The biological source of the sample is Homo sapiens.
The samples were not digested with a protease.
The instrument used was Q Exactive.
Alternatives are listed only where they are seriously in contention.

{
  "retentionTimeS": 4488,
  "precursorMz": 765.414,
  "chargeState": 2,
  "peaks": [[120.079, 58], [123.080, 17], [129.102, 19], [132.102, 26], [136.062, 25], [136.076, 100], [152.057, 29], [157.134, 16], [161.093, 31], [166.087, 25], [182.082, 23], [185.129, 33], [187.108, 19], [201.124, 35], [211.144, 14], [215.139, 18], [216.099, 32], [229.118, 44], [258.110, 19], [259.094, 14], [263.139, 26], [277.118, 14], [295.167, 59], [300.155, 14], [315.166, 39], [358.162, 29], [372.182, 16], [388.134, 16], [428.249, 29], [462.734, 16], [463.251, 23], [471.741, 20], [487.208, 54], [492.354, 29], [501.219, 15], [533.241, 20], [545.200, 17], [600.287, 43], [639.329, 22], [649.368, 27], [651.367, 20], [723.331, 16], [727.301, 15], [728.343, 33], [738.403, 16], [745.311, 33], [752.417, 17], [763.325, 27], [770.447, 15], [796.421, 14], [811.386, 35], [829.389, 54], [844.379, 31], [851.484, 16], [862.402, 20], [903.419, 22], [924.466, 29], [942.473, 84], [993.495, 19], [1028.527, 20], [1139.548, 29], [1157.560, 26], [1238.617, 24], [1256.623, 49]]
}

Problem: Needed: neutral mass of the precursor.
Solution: 1528.813 Da, from (m/z − 1.00728) × 2.

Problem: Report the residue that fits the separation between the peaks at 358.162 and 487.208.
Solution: The separation is 129.046, consistent with glutamate (E) at residue mass 129.043.

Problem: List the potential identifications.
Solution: VEEEIQTLSQVLAA
Posterior probability: 0.99

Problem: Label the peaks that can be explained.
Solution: 161.093 [y2]; 229.118 [b2]; 358.162 [b3]; 487.208 [b4]; 600.287 [b5]; 728.343 [b6]; 829.389 [b7]; 942.473 [b8]; 1157.560 [b10]; 1256.623 [b11]; 811.386 [b7-H2O]; 924.466 [b8-H2O]; 1139.548 [b10-H2O]; 1238.617 [b11-H2O]; 201.124 [a2]; 315.166 [int(SQV)]; 388.134 [int(EEE)]; 428.249 [int(LSQV)]; 501.219 [int(EEEI)]

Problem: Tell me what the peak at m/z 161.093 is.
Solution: You are looking at y2 at m/z 161.093, which corresponds to the last 2 residues (AA), charge 1+.